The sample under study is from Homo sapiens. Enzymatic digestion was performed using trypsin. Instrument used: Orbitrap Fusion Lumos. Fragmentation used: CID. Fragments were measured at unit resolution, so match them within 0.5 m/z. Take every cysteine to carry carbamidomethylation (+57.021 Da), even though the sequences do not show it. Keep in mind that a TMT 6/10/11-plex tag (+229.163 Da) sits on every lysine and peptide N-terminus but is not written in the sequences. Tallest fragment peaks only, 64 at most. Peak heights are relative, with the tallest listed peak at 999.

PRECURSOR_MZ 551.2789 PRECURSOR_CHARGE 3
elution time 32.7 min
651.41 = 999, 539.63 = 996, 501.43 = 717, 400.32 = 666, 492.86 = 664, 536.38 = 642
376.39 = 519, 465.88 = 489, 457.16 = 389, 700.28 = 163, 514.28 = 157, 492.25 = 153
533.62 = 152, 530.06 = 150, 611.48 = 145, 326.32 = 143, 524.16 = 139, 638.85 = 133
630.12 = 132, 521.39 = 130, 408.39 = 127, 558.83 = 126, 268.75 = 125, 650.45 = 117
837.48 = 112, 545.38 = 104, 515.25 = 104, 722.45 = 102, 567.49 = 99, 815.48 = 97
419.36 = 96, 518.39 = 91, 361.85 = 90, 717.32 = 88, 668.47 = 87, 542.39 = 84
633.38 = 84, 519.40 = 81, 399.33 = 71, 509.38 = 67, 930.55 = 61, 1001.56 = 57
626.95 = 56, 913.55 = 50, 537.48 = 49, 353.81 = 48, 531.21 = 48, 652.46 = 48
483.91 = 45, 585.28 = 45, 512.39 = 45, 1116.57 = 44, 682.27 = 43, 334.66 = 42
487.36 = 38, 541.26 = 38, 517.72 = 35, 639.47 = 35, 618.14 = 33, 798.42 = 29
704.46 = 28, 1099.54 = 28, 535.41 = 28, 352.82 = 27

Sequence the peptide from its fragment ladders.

The precursor ion at m/z 551.2789 carries charge 3+, so its neutral mass is 1650.815 Da.

Reading the y ions from the C-terminus, with water plus a proton (19.018) as the start:
y1 376.39: +357.37 = K(+229.16)
y2 536.38: +159.99 = C(+57.02)
y3 651.41: +115.03 = D
y4 722.45: +71.04 = A
y5 837.48: +115.03 = D
Difference between MH+ and the last y ion: 814.34 = an unassigned stretch

In the b series, reading runs from the N-terminus and begins at a proton (1.007):
b2 400.32: +399.31 = a gap that may be A + V, or G + L/I, after taking off the terminal +229.16 (this step gives no order)
b4 611.48: +211.16 = a gap that may be N + P (this step gives no order)
b5 668.47: +56.99 = G
b6 815.48: +147.01 = tentatively F, or M(+15.99)
b7 930.55: +115.07 = D
b8 1001.56: +71.01 = A
b9 1116.57: +115.01 = D
Step from the last b ion to MH+ less water: 517.24 = a gap that may be C(+57.02) + K(+229.16) (this step gives no order)

The steps fix [399.31][211.16]G[147.01]DADCK, where a mass stands for residues that they leave open.

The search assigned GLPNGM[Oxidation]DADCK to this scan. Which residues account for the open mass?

399.31 Da is [TMT6plex]-GL, whose residues add up to 399.268.
211.16 Da is PN, whose residues add up to 211.096.
147.01 Da is M[Oxidation], whose residues add up to 147.035.
Whole peptide: calculated 1650.811 Da, measured 1650.815.

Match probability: 99%
Ions assigned: y2++ at 268.75, y4++ at 361.85, y1 at 376.39, b6-H2O++ at 399.33, b2 at 400.32, b6++ at 408.39, y5++ at 419.36, b7++ at 465.88, y6-H2O++ at 483.91, y6++ at 492.86, b8++ at 501.43, y7-H2O++ at 512.39, y2-H2O at 518.39, y7++ at 521.39, y2 at 536.38, y2 isotope at 537.48, precursor-H2O+++ at 545.38, b9++ at 558.83, b4 at 611.48, y9++ at 626.95, y3-H2O at 633.38, b10++ at 638.85, b5-H2O at 650.45, y3 at 651.41, y3 isotope at 652.46, b5 at 668.47, y4-H2O at 704.46, y4 at 722.45, b6-NH3 at 798.42, b6 at 815.48, y5 at 837.48, b7 at 930.55, b8 at 1001.56, b9-NH3 at 1099.54, b9 at 1116.57